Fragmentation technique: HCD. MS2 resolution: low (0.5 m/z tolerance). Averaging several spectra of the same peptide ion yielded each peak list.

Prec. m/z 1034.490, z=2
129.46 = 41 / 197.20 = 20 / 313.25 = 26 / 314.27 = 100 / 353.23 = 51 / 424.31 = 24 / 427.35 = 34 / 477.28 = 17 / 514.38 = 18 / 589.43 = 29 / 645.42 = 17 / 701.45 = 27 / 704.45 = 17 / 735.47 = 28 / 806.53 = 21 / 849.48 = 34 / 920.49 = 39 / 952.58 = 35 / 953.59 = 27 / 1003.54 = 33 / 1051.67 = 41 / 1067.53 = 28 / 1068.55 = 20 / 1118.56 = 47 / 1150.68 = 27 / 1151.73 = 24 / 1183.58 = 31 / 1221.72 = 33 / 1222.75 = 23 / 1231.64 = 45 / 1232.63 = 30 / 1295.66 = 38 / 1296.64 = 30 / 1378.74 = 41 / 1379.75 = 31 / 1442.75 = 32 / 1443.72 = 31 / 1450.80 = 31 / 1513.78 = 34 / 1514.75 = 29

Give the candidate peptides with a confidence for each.
ALELQAFLDM[+15.9949]ANNDDLMK
Estimated probability: 99%
Alternative assignments: none

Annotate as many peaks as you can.
b3 = 314.27 | b4 = 427.35 | y6 = 735.47 | y7 = 849.48 | y8 = 920.49 | y9 = 1067.53 | y9 M+1 = 1068.55 | y11 = 1295.66 | y11 M+1 = 1296.64 | y12 = 1442.75 | y12 M+1 = 1443.72 | y13 = 1513.78 | y13 M+1 = 1514.75

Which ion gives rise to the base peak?
The ion b3 gives the peak at m/z 314.27; it corresponds to the first 3 residues (ALE), charge 1+.

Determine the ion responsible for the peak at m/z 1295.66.
m/z 1295.66 is identified as y11, representing the last 11 residues (LDMANNDDLMK), charge 1+.